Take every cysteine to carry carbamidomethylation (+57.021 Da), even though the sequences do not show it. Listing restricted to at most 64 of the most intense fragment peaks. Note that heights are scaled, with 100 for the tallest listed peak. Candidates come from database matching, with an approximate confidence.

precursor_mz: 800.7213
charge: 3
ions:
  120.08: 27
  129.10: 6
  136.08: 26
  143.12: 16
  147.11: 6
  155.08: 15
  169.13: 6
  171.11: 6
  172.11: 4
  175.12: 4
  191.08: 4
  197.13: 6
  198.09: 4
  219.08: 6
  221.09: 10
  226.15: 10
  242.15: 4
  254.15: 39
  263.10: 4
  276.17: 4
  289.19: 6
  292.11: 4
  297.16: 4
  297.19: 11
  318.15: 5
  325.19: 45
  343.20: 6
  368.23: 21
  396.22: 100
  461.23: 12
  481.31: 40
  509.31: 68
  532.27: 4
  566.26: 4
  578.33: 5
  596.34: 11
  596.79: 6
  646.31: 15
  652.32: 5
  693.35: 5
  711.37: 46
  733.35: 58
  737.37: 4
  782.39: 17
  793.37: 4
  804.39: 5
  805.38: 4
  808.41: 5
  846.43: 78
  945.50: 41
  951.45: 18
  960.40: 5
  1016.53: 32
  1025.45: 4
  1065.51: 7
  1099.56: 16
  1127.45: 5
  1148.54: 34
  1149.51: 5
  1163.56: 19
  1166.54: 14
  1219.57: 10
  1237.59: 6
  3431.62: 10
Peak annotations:
mz,ion
147.11,y1 +K
289.19,y3 +AA
461.23,y5 +GD
532.27,y6 +A
646.31,y7 +N
733.35,y8 +S
846.43,y9 +L
945.50,y10 +V
1016.53,y11 +A
1163.56,y12 +M[Oxidation]
171.11,b2 +GI
804.39,b7
951.45,b8 +F
1065.51,b9 +N
1166.54,b10 +T
1237.59,b11 +A
129.10,y1-H2O
1148.54,b10-H2O
1149.51,b10-NH3
1219.57,b11-H2O
143.12,a2
191.08,internal-AM[Oxidation]-CO
219.08,internal-AM[Oxidation]
276.17,internal-FK
318.15,internal-M[Oxidation]AV
120.08,Imm-F
Matches:
  GIFKEDNFNTAM[Oxidation]AVLSNAGDAAK [0.99]
Elemental formula: C103H162N28O36S | Calculated monoisotopic mass: 2399.1427 Da | Intensity explained: 43% | Bonds covered: 15 of 22 | Order taken from the database: G1-I2, F3-N7, G19-D20

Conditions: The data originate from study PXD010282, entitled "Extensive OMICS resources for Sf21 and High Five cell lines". Species in the dataset: Spodoptera frugiperda and Trichoplusia ni. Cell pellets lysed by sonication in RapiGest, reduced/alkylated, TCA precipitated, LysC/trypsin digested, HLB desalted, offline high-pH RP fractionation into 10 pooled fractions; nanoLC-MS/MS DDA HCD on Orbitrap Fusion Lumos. The sample: strain: High Five; material: cells; extract: tryptic peptides, high pH reversed-phase prefractionated; method: MaxQuant Andromeda peak list, HCD FTMS. Protein digestion was performed with trypsin. The software merged each recognised isotope cluster into one peak at charge 1.